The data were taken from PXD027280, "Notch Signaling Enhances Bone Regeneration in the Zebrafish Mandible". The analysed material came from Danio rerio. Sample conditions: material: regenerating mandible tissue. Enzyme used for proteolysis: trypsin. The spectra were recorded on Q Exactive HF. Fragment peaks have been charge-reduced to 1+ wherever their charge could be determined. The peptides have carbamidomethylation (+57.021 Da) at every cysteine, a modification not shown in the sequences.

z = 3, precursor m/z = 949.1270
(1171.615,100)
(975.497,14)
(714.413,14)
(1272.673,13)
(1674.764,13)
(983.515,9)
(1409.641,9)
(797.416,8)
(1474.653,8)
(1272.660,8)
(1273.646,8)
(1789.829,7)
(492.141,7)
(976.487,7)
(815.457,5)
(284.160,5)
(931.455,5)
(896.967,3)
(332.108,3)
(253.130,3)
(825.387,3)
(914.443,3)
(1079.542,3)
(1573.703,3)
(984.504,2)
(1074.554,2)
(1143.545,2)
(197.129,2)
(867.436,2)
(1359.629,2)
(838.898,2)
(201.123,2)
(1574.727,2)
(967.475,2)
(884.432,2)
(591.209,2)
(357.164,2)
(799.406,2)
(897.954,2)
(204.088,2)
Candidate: KAPSEANVSVCSEDVTPVCTPSLLER
Conf.: 90%
PTMs: only the fixed ones
Elemental formula: C118H197N33O44S2
Monoisotopic mass: 2844.3634 Da
Intensity explained: 71%
Bond coverage: 12 of 25
Measured neutral mass: 2844.359 Da
Stretches of unproven order: K1-V8, S12-E13, P21-R26
Peak annotations:
197.129	int PV
201.123	int VT
332.108	int SED
492.141	int CSED
714.413	y6
797.416	b8
799.406	y14-H2O++
815.457	y7
867.436	b9-NH3
884.432	b9
975.497	y8
983.515	b10
1074.554	y9
1143.545	b11
1171.615	y10
1272.660	y11
1359.629	b13
1474.653	b14
1573.703	b15
1674.764	b16